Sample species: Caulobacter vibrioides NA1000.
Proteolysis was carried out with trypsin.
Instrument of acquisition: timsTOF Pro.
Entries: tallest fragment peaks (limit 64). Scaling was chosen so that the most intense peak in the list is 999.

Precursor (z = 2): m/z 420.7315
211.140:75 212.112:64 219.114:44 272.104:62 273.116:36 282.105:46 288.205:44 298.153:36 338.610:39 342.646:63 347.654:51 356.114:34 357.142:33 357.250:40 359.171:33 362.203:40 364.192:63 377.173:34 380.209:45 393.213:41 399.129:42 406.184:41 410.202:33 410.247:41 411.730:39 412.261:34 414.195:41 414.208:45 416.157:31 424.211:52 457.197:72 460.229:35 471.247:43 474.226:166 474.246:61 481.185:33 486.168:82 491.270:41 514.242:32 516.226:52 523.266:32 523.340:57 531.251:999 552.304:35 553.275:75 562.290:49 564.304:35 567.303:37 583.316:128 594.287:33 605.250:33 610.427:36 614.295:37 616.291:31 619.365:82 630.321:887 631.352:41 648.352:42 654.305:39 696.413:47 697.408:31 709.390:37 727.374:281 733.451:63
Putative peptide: LPVGPSDR (99%)
Modifications: none | Chemical formula: C36H61N11O12 | Precursor mass error: -2.0 ppm | Intensity explained: 53% | Cleavages seen: 5 of 7 | Protein: NAD-dependent formate dehydrogenase alpha subunit (CCNA_01301, A0A0H3C930) | Residues: 607-614 | Organism: Caulobacter vibrioides | Neutral mass: 839.448 Da | Order taken from the database: S6-R8
Peaks accounted for: {"b2": 211.140, "y2-NH3": 273.116, "GPSD internal": 357.142, "y3-H2O": 359.171, "y7^2+": 364.192, "y3": 377.173, "precursor-H2O^2+": 411.730, "y4-NH3": 457.197, "y4": 474.226, "y5": 531.251, "y6": 630.321, "y7": 727.374}